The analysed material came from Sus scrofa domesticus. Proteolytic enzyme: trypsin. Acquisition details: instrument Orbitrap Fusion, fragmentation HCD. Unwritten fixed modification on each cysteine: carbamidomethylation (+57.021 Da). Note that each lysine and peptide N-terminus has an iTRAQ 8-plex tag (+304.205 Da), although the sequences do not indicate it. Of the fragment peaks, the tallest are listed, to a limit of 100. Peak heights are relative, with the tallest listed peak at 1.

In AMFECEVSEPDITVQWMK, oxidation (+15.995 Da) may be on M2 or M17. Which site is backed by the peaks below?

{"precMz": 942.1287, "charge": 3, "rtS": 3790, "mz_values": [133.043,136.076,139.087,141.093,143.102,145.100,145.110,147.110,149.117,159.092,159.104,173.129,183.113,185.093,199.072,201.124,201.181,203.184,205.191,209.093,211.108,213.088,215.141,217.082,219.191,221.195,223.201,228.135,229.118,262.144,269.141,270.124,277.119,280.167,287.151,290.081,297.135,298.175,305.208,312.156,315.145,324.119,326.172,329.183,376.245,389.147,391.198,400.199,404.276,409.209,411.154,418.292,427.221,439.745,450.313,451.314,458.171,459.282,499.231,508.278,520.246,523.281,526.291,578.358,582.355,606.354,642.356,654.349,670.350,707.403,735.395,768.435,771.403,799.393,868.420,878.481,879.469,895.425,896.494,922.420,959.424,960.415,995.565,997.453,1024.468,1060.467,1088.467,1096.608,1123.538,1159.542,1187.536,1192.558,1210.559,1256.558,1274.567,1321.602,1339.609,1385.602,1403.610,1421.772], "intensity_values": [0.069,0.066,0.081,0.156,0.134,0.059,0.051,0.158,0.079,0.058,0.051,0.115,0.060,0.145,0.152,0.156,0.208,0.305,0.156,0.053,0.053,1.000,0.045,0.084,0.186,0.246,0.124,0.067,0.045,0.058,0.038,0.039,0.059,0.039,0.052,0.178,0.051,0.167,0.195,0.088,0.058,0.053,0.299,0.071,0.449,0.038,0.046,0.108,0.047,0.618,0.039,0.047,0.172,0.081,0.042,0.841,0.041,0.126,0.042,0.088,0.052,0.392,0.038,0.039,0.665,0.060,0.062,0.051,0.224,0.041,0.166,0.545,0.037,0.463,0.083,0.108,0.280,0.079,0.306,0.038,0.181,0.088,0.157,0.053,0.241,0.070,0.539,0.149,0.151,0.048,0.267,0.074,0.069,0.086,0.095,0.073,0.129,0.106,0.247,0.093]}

M2, not M17, is consistent with y2 at 582.355, y3 at 768.435 and b6 at 1088.467. Modification site M2, peptide AM(+15.99)FECEVSEPDITVQWMK.

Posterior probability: 99%
Fragment ions: 133.043 [C(cam) immonium], 159.092 [W immonium], 173.129 [int TV-CO], 183.113 [int TV-H2O], 185.093 [int PD-CO], 199.072 [int SE-H2O], 201.124 [int TV], 211.108 [int EV-H2O], 213.088 [int PD], 215.141 [int IT], 217.082 [int SE], 228.135 [int VQ], 229.118 [int EV], 277.119 [int FE], 287.151 [int QW-CO], 290.081 [int EC], 315.145 [int QW], 326.172 [int PDI], 329.183 [int TVQ], 376.245 [b1], 389.147 [int CEV], 427.221 [int PDIT], 451.314 [y1], 459.282 [b2-CH4SO], 523.281 [b2], 582.355 [y2], 606.354 [b3-CH4SO], 642.356 [a3], 654.349 [y8-NH3++], 670.350 [b3], 735.395 [b4-CH4SO], 768.435 [y3], 771.403 [a4], 799.393 [b4], 878.481 [y4-H2O], 879.469 [y4-NH3], 895.425 [b5-CH4SO], 896.494 [y4], 959.424 [b5], 995.565 [y5], 1024.468 [b6-CH4SO], 1060.467 [a6], 1088.467 [b6], 1096.608 [y6], 1123.538 [b7-CH4SO], 1159.542 [a7], 1187.536 [b7], 1256.558 [b8-H2O], 1274.567 [b8], 1339.609 [b9-CH4SO], 1385.602 [b9-H2O], 1403.610 [b9], 1421.772 [y9]